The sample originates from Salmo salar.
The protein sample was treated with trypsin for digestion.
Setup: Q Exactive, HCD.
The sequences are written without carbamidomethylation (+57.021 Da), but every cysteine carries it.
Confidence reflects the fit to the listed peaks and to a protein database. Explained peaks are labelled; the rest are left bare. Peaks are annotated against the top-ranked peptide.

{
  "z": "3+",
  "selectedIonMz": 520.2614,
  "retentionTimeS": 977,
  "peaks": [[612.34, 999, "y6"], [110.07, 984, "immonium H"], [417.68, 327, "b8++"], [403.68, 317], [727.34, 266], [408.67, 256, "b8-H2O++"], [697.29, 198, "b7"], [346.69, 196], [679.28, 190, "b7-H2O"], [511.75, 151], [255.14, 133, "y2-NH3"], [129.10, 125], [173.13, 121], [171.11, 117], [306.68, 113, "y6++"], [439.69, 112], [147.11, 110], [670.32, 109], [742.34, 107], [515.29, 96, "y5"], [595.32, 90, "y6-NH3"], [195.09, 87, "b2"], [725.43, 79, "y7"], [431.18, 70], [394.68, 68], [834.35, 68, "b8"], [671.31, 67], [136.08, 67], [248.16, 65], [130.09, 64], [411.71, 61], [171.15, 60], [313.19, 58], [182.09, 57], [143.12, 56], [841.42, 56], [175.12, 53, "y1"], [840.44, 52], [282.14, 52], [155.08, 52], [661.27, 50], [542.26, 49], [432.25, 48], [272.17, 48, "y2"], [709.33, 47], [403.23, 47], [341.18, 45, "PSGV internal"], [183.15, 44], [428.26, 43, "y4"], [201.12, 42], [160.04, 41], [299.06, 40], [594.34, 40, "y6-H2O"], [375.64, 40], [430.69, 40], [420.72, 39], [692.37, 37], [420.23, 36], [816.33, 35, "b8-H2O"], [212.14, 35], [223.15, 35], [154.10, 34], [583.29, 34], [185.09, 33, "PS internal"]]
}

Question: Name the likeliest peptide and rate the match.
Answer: HGGEQTSHIPSGVPR [99%]

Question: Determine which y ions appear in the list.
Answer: y1, y2, y4, y5, y6 and y7.

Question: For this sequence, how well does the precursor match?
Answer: The theoretical m/z is 520.2622, which gives an error of -1.6 ppm.

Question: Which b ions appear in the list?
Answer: b2, b7 and b8.

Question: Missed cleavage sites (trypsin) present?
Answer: There are none.